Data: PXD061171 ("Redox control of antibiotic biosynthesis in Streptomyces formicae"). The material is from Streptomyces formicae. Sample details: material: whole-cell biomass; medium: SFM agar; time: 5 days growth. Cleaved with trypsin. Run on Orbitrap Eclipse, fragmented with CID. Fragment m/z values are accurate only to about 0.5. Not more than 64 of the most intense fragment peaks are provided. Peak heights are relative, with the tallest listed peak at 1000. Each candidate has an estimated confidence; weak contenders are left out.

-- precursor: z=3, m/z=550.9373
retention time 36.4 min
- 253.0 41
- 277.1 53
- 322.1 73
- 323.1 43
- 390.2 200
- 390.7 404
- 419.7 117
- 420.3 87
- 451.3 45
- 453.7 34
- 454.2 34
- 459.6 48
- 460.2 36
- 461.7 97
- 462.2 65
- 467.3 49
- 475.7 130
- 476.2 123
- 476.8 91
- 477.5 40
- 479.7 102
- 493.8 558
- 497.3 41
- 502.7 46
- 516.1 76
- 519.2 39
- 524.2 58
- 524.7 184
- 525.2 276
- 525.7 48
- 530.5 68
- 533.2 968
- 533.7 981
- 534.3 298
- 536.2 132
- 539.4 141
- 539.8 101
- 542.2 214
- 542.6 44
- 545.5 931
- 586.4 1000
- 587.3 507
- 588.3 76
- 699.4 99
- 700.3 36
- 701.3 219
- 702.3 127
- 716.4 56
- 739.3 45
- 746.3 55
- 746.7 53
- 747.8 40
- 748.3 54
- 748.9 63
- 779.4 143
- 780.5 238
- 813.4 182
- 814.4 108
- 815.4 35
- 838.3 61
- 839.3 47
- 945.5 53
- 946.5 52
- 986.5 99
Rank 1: (tmtpro)-C(cam)AYNHDPTNVR
Posterior probability: 99%
Calculated monoisotopic mass: 1649.7905 Da; Matched intensity: 37%; Bond coverage: 5 of 10; Organism: Streptomyces formicae; Measured neutral mass: 1649.790 Da
Labelled peaks: 586.4 = y5+; 533.7 = b6++; 587.3 = y5+ 13C; 701.3 = y6+; 524.7 = b6-NH3++ or b6-H2O++; 813.4 = b4+; 536.2 = b2+; 475.7 = b5++; 702.3 = y6+ 13C; 419.7 = y7++; 814.4 = b4+ 13C; 699.4 = b3+; 838.3 = y7+; 700.3 = b3+ 13C